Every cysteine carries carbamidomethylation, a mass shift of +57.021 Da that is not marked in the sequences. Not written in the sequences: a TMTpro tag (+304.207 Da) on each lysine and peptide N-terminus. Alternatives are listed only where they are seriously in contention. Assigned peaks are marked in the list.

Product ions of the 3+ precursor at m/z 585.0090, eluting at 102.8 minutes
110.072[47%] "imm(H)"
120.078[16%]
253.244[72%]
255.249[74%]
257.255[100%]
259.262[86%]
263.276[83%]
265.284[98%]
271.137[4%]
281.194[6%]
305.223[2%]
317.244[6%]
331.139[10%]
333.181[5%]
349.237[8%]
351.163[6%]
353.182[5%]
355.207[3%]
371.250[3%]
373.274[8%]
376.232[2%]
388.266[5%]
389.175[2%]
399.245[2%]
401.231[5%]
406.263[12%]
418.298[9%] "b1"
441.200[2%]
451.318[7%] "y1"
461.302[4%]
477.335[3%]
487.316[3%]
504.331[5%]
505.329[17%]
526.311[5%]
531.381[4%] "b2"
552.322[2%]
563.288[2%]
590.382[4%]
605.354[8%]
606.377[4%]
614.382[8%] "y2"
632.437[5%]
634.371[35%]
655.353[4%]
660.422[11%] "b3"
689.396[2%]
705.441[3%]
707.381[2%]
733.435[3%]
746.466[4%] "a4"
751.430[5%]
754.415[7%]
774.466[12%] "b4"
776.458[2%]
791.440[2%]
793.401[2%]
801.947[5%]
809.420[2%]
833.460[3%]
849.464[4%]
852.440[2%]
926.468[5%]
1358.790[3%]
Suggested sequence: ILENVEHYK (probable)
PTMs: only the fixed ones; Calculated mass: 1752.0067 Da; Precursor mass error: -0.9 ppm; Matched intensity: 12%; Cleavages seen: 6 of 8; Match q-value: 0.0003
Probable co-eluting peptide: TVEVPFKGDVEHTIR, charge 4, m/z 584.59; its peaks: 505.329 -> b2 | 526.311 -> y4 | 634.371 -> b3 | 655.353 -> y5 | 733.435 -> b4 | 754.415 -> y6 | 926.468 -> y8

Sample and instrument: Derived from Cricetulus griseus. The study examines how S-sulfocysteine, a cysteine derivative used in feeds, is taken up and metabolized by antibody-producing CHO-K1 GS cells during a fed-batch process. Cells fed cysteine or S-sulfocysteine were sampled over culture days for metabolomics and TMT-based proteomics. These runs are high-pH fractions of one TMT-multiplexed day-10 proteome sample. Recorded for this sample: run type: fraction series; strain: CHO-K1 GS; material: cells; extract: tryptic peptides, high pH reversed-phase fraction; fraction: fraction 3. The peptides come from proteins digested with trypsin. Source instrument: timsTOF Pro.